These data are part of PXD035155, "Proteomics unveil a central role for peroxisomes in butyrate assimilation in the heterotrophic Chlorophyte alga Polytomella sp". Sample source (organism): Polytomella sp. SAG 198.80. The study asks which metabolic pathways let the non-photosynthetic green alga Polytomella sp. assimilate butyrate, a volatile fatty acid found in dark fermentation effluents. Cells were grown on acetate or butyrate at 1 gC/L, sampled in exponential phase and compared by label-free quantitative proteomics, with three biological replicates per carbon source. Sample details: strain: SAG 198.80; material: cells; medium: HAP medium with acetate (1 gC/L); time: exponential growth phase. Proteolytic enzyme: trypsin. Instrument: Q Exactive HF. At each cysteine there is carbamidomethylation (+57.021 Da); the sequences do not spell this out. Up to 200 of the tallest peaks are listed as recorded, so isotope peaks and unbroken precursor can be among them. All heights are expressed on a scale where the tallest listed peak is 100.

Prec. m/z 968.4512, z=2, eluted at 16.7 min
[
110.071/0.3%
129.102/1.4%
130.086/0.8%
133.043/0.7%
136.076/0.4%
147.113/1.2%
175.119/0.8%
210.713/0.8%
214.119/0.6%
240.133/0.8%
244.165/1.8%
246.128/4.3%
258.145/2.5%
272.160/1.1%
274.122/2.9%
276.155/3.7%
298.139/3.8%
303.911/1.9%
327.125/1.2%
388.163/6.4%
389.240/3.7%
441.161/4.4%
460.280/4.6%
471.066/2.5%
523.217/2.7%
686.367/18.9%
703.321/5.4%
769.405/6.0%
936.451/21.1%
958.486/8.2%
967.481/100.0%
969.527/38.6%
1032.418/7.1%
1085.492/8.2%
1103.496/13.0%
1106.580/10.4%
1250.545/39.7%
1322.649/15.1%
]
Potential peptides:
1. CLNYTNHTVM(+15.99)PEALEK (99%)
Mods: oxidation on M10
Monoisotopic mass: 1934.8866 Da
Error: +0.6 ppm
Bonds covered: 8 of 15
Protein: Alpha-1,4 glucan phosphorylase (PPAR00522_LOCUS10682, A0A7S0V133)
Neutral mass: 1934.888 Da
Interpreted peaks:
- imm H, 110.071
- y1-H2O, 129.102
- y1-NH3, 130.086
- a1, 133.043
- imm Y, 136.076
- y1, 147.113
- a2, 246.128
- y2-H2O, 258.145
- b2, 274.122
- y2, 276.155
- internal PEA, 298.139
- b3, 388.163
- y3, 389.240
- y4, 460.280
- y6, 686.367
- y7-CH4SO, 769.405
- precursor-CH4SO^2, 936.451
- y9-CH4SO, 969.527
- b9-H2O, 1085.492
- b9, 1103.496
- y10-CH4SO, 1106.580
- b10, 1250.545